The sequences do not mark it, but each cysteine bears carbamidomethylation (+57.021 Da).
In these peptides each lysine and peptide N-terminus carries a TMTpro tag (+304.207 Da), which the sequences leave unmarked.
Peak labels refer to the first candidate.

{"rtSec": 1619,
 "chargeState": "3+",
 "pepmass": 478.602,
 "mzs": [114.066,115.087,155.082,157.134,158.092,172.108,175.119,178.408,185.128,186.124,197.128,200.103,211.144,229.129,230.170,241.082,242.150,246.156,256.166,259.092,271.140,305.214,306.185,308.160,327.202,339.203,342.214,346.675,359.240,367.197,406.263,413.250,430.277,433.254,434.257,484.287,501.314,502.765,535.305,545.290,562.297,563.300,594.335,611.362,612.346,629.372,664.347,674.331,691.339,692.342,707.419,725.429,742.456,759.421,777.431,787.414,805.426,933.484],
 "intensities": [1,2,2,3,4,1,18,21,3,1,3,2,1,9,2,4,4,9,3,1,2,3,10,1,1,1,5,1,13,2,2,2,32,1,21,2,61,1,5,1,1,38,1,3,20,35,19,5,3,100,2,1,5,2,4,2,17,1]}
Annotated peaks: y1 175.12 | y2 246.16 | y3 359.24 | y4 430.28 | y5 501.31 | y6 629.37 | y7 742.46 | b1 434.26 | b2 563.30 | b3 692.34 | b4 805.43 | b5 933.48 | y1-17 158.09 | y2-17 229.13 | y3-17 342.21 | y4-17 413.25 | y5-17 484.29 | y6-17 612.35 | y7-17 725.43 | b2-18 545.29 | b3-18 674.33 | b4-18 787.41 | a1 406.26 | a2 535.31 | a3 664.35 | a4 777.43 | AL-28 internal 157.13 | QA-28 internal 172.11 | AL internal 185.13 | QA internal 200.10 | EE-18 internal 241.08 | LQ internal 242.15 | AAL internal 256.17 | EE internal 259.09 | QAA internal 271.14 | AALA internal 327.20 | intact tag 305.21
Top hit: EEELQAALAR, probability 99%
Chemical formula: C55[13C]7H105N15[15N]2O21 | Calculated mass: 1432.7846 Da | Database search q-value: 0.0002 | Observed mass: 1432.784 Da | Order not shown by the fragments: none

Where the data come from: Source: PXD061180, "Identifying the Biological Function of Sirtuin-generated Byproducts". Taxon: Homo sapiens. The peptides result from digestion with trypsin. Peptides were fragmented with HCD and the spectra were recorded on Orbitrap Fusion Lumos.